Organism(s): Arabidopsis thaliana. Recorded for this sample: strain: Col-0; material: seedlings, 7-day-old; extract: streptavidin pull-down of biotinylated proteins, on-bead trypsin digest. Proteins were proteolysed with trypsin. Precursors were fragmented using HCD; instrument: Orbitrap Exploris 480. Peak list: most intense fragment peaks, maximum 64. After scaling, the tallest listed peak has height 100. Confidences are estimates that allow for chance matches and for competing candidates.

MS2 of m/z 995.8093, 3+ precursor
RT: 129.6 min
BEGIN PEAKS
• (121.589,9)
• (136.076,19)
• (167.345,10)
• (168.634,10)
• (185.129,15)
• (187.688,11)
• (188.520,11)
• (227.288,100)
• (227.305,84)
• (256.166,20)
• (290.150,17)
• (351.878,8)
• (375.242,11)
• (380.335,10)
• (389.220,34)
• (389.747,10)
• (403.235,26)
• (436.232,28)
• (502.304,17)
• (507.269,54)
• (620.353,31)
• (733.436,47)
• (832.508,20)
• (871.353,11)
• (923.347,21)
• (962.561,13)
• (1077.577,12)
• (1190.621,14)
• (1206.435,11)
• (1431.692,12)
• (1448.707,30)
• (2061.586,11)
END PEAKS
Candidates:
1. IAAFVPNDGC(+45.99)LNYIEENDEVLIAGFGR (prob. 0.90)
Modified residues: methylthio (MMTS) blocking on C10 | Error: +0.4 ppm | Share of listed intensity explained: 53% | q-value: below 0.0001 | Neutral mass: 2984.406 Da | Residues whose order the peaks leave open: I1-A2, P6-I14, N17-E19, G24-R27
Peak assignments: y4 (436.232), y5 (507.269), y6 (620.353), y7 (733.436), y8 (832.508), y11 (1190.621), y13 (1448.707), b2 (185.129), b3 (256.166), b4 (403.235), b5 (502.304), y13-17 (1431.692), a4 (375.242), int(AAF) (290.150), int(AAFV) (389.220), Imm-Y (136.076)